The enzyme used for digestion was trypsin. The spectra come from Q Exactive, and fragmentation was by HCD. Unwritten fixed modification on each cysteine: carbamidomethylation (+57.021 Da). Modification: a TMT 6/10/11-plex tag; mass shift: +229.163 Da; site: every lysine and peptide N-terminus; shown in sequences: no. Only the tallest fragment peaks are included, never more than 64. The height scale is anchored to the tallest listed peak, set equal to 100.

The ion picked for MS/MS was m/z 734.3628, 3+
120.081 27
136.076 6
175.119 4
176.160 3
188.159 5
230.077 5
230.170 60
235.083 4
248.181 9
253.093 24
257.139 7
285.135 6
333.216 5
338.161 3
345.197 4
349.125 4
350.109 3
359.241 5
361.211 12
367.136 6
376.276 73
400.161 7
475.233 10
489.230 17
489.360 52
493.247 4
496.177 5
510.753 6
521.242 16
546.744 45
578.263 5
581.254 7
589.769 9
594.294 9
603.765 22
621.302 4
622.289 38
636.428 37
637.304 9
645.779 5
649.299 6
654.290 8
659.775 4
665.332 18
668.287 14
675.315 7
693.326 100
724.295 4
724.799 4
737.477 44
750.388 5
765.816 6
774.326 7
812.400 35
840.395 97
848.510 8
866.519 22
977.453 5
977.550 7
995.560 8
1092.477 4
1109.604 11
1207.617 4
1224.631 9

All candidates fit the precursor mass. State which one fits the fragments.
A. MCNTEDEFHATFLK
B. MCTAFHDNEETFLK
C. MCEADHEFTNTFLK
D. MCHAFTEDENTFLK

MCTAFHDNEETFLK, choice B. How many b and y ions match? 6 for A, 19 for B, 6 for C and 9 for D.

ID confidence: 99%
Fragment matches: 120.081: imm. F, 230.077: int. DN, 230.170: cleaved tag, 253.093: int. HD, 257.139: int. FH-28, 285.135: int. FH, 333.216: a1, 361.211: b1, 367.136: int. HDN, 376.276: y1, 400.161: int. FHD, 489.230: b6^2, 489.360: y2, 493.247: a2, 496.177: int. HDNE, 521.242: b2, 546.744: b7^2, 594.294: a3, 603.765: b8^2, 622.289: b3, 636.428: y3, 659.775: b9-17^2, 665.332: a4, 668.287: b9^2, 675.315: b4-18, 693.326: b4, 724.295: b10-17^2, 724.799: b10-17^2 iso1, 737.477: y4, 774.326: b11-18^2, 812.400: a5, 840.395: b5, 848.510: y5-18, 866.519: y5, 977.453: b6, 977.550: y6-18, 995.560: y6, 1092.477: b7, 1109.604: y7, 1224.631: y8